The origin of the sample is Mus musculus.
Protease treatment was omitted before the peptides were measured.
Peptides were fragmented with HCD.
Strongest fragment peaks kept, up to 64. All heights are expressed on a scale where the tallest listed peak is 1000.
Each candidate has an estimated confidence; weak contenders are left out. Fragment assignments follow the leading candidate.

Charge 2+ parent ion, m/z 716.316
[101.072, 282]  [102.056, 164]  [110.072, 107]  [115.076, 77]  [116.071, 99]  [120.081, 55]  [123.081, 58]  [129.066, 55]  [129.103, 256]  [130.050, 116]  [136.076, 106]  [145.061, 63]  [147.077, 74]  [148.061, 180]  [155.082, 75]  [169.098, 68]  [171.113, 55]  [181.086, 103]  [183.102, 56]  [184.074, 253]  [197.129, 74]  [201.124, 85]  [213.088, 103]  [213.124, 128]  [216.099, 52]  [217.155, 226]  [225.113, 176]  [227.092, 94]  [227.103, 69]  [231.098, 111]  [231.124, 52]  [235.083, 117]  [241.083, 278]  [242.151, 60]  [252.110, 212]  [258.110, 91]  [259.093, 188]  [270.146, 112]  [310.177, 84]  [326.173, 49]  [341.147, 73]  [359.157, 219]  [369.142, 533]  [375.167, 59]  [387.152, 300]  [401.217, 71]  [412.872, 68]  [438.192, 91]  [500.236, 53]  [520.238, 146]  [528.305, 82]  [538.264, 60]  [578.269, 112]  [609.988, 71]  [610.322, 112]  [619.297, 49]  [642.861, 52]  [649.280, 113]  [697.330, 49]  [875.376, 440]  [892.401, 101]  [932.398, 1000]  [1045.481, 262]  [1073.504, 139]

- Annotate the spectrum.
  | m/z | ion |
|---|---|
| 148.061 | y1 +E |
| 520.238 | y4 +SRE |
| 649.280 | y5 +E |
| 875.376 | y7 +PE |
| 438.192 | y7++ |
| 932.398 | y8 +G |
| 1045.481 | y9 +L |
| 259.093 | b2 +EE |
| 387.152 | b3 +Q |
| 500.236 | b4 +L |
| 578.269 | b10++ |
| 130.050 | y1-H2O |
| 241.083 | b2-H2O |
| 369.142 | b3-H2O |
| 102.056 | a1 |
| 231.098 | a2 |
| 359.157 | a3 |
| 155.082 | internal GP |
| 171.113 | internal LG |
| 227.103 | internal PE |
| 242.151 | internal QL |
| 258.110 | internal EQ |
| 101.072 | immonium Q |

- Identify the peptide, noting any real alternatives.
  EEQLGPEESREE
How sure: high

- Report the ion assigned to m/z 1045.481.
  Ion: y9. m/z: 1045.481. Corresponds to the last 9 residues (LGPEESREE), charge 1+.

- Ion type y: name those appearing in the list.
  y1, y4, y5, y7, y8 and y9.

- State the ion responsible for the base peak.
  m/z 932.398, ion y8, the last 8 residues (GPEESREE), charge 1+.

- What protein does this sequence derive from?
  Secretogranin-1 (Chgb, P16014), residues 485 to 496.